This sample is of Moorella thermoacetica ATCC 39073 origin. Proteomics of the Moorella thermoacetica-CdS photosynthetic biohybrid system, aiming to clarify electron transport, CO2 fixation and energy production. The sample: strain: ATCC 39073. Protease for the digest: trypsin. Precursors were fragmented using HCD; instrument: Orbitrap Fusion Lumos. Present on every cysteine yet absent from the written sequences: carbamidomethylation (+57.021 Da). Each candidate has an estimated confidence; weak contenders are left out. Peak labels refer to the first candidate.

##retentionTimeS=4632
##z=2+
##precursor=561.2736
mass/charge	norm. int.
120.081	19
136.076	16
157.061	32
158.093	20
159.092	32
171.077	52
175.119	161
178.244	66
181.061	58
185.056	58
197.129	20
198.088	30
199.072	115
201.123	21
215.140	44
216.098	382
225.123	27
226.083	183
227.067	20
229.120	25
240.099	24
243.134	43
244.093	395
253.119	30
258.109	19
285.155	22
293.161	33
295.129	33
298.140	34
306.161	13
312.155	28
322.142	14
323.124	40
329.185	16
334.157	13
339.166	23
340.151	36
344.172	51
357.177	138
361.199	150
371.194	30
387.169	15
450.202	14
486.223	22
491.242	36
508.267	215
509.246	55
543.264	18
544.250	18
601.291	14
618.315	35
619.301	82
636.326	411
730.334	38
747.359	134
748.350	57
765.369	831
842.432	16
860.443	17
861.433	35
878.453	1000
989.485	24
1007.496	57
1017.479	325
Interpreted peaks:
| m/z | ion |
|---|---|
| 120.081 | F immonium |
| 158.093 | y1-NH3 |
| 159.092 | W immonium |
| 175.119 | y1 |
| 215.140 | internal EL-CO |
| 216.098 | a2 |
| 225.123 | internal EL-H2O |
| 226.083 | b2-H2O |
| 227.067 | b2-NH3 |
| 240.099 | internal EQ-H2O |
| 243.134 | internal EL |
| 244.093 | b2 |
| 258.109 | internal EQ |
| 306.161 | internal FW-CO |
| 329.185 | a3 |
| 334.157 | internal FW |
| 339.166 | b3-H2O |
| 340.151 | b3-NH3 |
| 344.172 | y2-NH3 |
| 357.177 | b3 |
| 361.199 | y2 |
| 371.194 | internal LEQ |
| 486.223 | b4 |
| 491.242 | y3-NH3 |
| 508.267 | y3 |
| 618.315 | y4-H2O |
| 619.301 | y4-NH3 |
| 636.326 | y4 |
| 747.359 | y5-H2O |
| 748.350 | y5-NH3 |
| 765.369 | y5 |
| 860.443 | y6-H2O |
| 861.433 | y6-NH3 |
| 878.453 | y6 |
| 989.485 | y7-H2O |
| 1007.496 | y7 |
Peptide: NELEQFWR [almost certain]
Chemical formula: C51H72N14O15
Error: +2.2 ppm
Bonds covered: 7 of 7
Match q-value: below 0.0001